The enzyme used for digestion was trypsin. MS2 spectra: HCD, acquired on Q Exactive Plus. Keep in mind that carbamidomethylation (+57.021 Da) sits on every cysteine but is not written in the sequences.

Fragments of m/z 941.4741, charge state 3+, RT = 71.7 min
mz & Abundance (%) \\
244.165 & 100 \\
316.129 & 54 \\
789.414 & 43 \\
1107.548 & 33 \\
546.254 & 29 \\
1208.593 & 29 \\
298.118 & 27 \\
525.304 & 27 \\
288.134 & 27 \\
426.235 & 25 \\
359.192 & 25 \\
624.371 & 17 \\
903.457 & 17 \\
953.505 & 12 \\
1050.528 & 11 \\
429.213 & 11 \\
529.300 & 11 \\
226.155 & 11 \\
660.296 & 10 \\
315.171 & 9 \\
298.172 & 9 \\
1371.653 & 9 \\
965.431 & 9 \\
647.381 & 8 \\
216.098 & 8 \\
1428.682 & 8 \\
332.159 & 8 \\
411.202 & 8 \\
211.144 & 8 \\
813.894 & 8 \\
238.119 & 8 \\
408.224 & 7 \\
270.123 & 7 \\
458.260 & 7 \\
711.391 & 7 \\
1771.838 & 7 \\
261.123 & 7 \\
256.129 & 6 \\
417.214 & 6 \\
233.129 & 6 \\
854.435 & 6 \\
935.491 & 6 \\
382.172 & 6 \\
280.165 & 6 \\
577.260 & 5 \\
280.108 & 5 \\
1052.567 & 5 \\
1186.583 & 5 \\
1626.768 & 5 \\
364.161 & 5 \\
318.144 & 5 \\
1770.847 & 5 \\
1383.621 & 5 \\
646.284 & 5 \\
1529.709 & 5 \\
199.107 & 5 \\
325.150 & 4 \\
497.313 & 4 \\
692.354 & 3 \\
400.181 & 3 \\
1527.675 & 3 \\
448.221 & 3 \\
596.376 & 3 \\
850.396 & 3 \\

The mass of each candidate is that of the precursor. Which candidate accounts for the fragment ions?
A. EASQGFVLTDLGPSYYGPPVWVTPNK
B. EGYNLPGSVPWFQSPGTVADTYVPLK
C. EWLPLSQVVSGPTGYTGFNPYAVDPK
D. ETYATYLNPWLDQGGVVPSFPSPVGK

It is C, EWLPLSQVVSGPTGYTGFNPYAVDPK. The b and y ions that match come to 0 for A, 2 for B, 21 for C and 0 for D.

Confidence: 0.99
Fragment annotation: 199.107: int. PT, 211.144: int. LP, 216.098: int. SQ, 226.155: y2-H2O, 233.129: int. PY-CO, 238.119: int. GPT-H2O, 244.165: y2, 256.129: int. GPT, 261.123: int. PY, 288.134: a2, 298.118: b2-H2O, 316.129: b2, 332.159: int. PYA, 359.192: y3, 411.202: b3-H2O, 426.235: int. PLSQ, 429.213: b3, 458.260: y4, 525.304: int. PLSQV, 529.300: y5, 546.254: int. PYAVD, 577.260: int. PTGYTG, 624.371: int. PLSQVV, 692.354: y6, 789.414: y7, 813.894: y15(2+), 854.435: b7, 903.457: y8, 935.491: b8-H2O, 953.505: b8, 1050.528: y9, 1052.567: b9, 1107.548: y10, 1208.593: y11, 1371.653: y12, 1428.682: y13, 1529.709: y14, 1626.768: y15, 1770.847: y17, 1771.838: y17 13C